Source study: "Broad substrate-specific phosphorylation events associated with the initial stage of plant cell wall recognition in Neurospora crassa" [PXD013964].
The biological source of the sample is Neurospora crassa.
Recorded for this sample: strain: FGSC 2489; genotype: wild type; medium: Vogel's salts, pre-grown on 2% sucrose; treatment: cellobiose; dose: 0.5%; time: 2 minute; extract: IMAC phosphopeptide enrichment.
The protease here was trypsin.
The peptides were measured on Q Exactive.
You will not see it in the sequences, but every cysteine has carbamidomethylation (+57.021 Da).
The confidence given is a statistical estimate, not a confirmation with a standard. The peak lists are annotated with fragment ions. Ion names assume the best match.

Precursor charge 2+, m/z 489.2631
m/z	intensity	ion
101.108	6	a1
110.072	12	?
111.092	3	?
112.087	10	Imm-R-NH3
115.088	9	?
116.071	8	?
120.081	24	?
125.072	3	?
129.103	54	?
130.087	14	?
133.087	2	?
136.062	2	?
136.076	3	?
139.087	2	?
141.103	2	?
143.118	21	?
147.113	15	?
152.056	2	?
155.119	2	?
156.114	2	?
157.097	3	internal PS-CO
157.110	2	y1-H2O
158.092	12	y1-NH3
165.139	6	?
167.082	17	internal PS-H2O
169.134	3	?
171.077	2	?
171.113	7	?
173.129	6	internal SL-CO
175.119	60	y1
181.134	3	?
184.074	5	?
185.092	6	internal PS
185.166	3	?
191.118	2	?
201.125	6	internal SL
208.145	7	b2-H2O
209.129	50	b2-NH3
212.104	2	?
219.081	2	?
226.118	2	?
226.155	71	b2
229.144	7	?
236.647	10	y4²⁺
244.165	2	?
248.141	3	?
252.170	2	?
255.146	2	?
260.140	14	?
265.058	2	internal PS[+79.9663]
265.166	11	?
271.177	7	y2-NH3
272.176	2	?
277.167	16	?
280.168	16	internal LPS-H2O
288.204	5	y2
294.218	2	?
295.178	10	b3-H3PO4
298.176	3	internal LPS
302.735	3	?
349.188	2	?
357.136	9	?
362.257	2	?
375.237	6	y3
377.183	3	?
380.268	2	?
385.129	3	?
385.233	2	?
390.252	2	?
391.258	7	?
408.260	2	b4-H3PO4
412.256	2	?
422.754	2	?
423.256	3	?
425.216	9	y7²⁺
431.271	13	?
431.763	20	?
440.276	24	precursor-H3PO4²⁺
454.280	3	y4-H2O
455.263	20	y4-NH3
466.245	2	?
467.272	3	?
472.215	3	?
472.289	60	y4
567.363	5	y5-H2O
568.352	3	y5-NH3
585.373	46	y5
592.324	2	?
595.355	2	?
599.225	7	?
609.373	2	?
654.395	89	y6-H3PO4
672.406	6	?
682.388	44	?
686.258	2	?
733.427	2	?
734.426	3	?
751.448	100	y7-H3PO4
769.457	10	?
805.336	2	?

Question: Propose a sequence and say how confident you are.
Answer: KPS[+79.9663]LPSLR - 0.99

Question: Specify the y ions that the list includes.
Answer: y1, y2, y3, y4, y5 and y7.

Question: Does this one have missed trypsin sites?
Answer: No.

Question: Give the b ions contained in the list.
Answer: b2.